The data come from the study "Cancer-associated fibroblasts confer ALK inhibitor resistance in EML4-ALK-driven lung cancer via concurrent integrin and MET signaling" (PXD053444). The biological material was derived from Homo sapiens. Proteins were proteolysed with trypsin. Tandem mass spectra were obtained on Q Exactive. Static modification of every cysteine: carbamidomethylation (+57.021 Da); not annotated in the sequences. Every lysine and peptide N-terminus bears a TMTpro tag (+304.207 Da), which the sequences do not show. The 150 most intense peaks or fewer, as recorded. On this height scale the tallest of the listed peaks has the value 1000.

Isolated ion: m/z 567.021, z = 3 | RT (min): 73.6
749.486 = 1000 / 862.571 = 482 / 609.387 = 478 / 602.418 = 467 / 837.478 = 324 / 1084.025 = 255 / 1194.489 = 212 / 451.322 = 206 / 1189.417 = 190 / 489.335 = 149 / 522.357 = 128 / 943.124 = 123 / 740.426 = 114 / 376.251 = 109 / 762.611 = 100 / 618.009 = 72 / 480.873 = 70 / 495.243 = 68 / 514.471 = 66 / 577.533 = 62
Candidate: AILFLPMSAK - secure, 99%
Modifications: only the fixed ones
Formula: C68[13C]14H137N13[15N]4O18S
Monoisotopic mass: 1698.0399 Da
Source protein: Fibroblast growth factor 2 (FGF2, P09038)
Residues: 278-287
Neutral mass: 1698.041 Da
Order taken from the database: none
Assignments:
749.49  b4
862.57  b5
609.39  y3
602.42  b3
837.48  y5
451.32  y1
489.34  b2
522.36  y2
740.43  y4
376.25  b1